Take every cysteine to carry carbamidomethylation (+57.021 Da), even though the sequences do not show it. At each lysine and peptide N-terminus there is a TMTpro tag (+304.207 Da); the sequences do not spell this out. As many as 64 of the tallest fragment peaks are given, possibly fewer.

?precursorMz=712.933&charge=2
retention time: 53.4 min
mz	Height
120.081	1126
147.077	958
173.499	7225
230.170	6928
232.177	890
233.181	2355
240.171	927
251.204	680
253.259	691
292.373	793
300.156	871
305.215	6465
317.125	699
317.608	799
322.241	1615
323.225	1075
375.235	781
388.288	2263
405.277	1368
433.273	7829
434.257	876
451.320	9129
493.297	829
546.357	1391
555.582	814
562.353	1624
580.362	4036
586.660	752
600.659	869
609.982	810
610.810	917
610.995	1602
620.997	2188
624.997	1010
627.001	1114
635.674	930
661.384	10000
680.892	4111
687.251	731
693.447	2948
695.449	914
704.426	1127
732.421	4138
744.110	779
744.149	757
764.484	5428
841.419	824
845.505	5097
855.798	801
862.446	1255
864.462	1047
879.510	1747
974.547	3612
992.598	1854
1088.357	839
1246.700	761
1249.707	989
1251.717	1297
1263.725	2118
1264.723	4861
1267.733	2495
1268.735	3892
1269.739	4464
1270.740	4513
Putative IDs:
#1 QLDALEK (prob. 60%)
#2 QLDAIEK (prob. 40%)
I/L variants: identical fragment masses.
Interpreted peaks, taking the likeliest candidate:
mz,ion
451.320,y1+
580.362,y2+
693.447,y3+
764.484,y4+
879.510,y5+
992.598,y6+
433.273,b1+
546.357,b2+
661.384,b3+
732.421,b4+
845.505,b5+
974.547,b6+
562.353,y2-H2O+
405.277,a1+
704.426,precursor-NH3++
300.156,internal LDA
305.215,intact tag

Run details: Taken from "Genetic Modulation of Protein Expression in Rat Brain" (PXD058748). Derived from Rattus norvegicus. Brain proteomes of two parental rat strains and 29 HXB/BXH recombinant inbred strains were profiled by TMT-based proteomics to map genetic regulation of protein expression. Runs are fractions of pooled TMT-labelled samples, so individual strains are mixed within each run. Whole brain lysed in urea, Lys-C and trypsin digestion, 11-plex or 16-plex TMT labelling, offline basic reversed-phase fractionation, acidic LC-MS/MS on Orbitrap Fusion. The sample: material: whole brain. The digestion used trypsin. Instrument used: Orbitrap Fusion. Fragmentation used: HCD.